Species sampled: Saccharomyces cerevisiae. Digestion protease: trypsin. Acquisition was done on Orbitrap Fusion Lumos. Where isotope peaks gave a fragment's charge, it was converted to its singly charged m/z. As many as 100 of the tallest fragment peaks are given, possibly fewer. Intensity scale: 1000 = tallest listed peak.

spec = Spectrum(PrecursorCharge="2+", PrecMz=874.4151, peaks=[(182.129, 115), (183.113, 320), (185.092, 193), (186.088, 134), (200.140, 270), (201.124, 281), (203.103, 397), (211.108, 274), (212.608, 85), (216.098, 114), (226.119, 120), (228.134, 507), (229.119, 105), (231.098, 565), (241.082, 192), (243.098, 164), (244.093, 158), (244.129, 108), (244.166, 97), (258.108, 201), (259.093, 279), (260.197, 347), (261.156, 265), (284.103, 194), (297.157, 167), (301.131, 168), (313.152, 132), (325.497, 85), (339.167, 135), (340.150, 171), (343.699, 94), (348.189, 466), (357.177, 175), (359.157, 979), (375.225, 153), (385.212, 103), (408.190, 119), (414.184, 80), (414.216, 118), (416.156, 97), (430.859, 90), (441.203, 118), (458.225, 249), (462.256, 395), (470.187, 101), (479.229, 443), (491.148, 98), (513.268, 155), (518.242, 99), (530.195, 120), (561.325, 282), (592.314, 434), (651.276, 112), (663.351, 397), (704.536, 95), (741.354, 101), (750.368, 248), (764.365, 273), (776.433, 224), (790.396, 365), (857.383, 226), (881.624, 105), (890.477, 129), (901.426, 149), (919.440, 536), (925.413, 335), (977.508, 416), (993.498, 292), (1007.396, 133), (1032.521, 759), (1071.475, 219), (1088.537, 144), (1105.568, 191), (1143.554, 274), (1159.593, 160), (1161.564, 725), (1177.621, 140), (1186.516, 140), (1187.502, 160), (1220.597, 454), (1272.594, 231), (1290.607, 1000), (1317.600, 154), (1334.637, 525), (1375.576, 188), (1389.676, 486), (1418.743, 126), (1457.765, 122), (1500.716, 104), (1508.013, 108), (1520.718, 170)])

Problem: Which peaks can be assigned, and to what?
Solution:
m/z 203.103: a2
m/z 231.098: b2
m/z 260.197: y2
m/z 339.167: internal-EQV-H2O
m/z 357.177: internal-EQV
m/z 359.157: b3
m/z 375.225: y3
m/z 441.203: b4-NH3
m/z 458.225: b4
m/z 462.256: y4
m/z 561.325: y5
m/z 750.368: y13-H2O++
m/z 790.396: y7
m/z 901.426: y8-H2O
m/z 919.440: y8
m/z 1032.521: y9
m/z 1143.554: y10-H2O
m/z 1161.564: y10
m/z 1187.502: b10
m/z 1272.594: y11-H2O
m/z 1290.607: y11
m/z 1389.676: y12
m/z 1500.716: y13-NH3

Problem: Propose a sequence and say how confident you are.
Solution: TEQVEELENDVSDLK
Confidence in the match: confident, 99%
Close rivals: n/a